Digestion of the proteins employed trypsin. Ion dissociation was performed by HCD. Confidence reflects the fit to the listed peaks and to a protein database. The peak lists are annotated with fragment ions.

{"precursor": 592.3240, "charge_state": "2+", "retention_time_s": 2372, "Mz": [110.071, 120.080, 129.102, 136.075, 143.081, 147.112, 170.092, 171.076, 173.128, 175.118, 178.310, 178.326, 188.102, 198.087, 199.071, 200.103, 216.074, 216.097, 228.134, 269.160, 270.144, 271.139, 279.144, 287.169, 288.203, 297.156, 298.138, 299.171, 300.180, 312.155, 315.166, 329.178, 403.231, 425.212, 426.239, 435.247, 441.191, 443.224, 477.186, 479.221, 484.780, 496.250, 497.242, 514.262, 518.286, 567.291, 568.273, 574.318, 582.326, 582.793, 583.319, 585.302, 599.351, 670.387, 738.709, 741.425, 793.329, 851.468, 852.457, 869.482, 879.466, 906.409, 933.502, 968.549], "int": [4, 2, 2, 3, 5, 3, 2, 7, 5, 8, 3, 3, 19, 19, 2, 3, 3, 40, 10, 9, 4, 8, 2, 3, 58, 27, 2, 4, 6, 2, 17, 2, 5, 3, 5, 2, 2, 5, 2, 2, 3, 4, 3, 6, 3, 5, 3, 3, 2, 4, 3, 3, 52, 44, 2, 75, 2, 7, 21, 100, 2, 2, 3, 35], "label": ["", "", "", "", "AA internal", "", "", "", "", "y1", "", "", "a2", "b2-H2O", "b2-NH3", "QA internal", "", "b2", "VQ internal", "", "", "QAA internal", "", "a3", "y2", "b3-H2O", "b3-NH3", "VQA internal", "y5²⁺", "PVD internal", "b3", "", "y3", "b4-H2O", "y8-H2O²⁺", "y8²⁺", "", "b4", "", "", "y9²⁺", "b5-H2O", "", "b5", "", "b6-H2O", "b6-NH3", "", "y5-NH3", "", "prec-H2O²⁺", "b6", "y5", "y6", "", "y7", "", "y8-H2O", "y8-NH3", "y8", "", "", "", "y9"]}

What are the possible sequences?
NTVQAAPVDIR
Chance of being right: 0.99

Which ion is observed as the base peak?
m/z 869.482 corresponds to y8, i.e. the last 8 residues (QAAPVDIR), charge 1+.

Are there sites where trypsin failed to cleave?
No missed cleavages.

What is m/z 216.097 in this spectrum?
Peak m/z 216.097 -> b2: the first 2 residues (NT), charge 1+.

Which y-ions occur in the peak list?
y1, y2, y3, y5, y6, y7, y8 and y9.